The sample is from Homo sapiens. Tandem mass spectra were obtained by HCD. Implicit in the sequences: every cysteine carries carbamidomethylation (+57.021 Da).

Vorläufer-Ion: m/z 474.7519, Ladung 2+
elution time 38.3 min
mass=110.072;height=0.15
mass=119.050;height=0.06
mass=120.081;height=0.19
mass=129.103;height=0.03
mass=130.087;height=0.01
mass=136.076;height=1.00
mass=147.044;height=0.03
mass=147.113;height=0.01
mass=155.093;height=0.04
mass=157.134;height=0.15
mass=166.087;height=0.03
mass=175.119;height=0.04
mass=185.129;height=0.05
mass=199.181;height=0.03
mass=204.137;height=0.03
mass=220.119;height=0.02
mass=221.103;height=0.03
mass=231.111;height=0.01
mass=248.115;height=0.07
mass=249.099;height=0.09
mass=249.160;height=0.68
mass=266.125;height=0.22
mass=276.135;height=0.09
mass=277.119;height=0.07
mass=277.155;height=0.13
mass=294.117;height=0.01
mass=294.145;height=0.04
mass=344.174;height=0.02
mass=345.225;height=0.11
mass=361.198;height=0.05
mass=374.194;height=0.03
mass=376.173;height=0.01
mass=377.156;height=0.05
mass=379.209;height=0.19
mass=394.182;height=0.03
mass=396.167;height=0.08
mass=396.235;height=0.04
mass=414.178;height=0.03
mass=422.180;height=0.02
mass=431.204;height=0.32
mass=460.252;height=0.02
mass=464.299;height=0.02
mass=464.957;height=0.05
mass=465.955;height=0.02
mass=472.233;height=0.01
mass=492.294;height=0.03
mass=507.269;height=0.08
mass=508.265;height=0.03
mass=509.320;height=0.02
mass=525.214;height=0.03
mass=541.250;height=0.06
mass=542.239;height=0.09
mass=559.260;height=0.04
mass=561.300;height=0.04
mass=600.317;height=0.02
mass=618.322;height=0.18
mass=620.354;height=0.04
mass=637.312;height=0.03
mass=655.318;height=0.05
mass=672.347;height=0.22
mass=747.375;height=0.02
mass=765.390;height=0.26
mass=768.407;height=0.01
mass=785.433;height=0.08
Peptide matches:
* YLLQHQF (confidence 99%)
Formula: C46H65N11O11
Precursor error: +2.9 ppm
Matched intensity: 66%
Bonds covered: 6 of 6
Order taken from the database: none
Peak identities: [(110.07, "imm H"), (120.08, "imm F"), (136.08, "imm Y"), (166.09, "y1"), (249.16, "a2"), (266.13, "int. QH"), (276.14, "y2-H2O"), (277.12, "y2-NH3"), (277.16, "b2"), (294.15, "y2"), (379.21, "int. LQH"), (394.18, "int. QHQ"), (414.18, "y3-NH3"), (431.20, "y3"), (492.29, "int. LLQH"), (507.27, "int. LQHQ"), (541.25, "y4-H2O"), (542.24, "y4-NH3"), (559.26, "y4"), (655.32, "y5-NH3"), (672.35, "y5"), (768.41, "y6-NH3"), (785.43, "y6")]